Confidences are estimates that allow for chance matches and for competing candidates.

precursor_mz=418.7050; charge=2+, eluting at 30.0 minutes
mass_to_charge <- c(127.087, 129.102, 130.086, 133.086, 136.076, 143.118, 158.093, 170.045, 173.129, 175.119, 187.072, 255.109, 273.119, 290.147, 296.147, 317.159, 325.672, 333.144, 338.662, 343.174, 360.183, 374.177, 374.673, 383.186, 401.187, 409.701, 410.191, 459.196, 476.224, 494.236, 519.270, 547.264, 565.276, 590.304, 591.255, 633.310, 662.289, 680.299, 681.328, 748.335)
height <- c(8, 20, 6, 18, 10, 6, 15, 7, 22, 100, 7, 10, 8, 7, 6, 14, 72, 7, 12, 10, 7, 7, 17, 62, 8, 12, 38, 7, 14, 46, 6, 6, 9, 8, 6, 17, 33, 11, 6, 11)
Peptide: ADRGFDR
Confidence: 98%
Calculated monoisotopic mass: 835.3937 Da
Matched intensity: 72%
Bond coverage: 5 of 6
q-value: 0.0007
Protein's organism: Homo sapiens
Explained peaks: {"y1-NH3": 158.093, "y1": 175.119, "b2": 187.072, "y2-NH3": 273.119, "y2": 290.147, "y5-NH3++": 317.159, "y5++": 325.672, "b3": 343.174, "y6-H2O++": 374.177, "y6-NH3++": 374.673, "y6++": 383.186, "parent-H2O++": 409.701, "parent-NH3++": 410.191, "y4-H2O": 476.224, "y4": 494.236, "a5": 519.270, "b5": 547.264, "y5-NH3": 633.310, "b6": 662.289, "y6-NH3": 748.335}

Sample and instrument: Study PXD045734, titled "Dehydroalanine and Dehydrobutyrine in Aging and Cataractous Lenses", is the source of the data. The sample comes from Homo sapiens. The proteins were cleaved with trypsin. MS instrument: Q Exactive | fragmentation: HCD.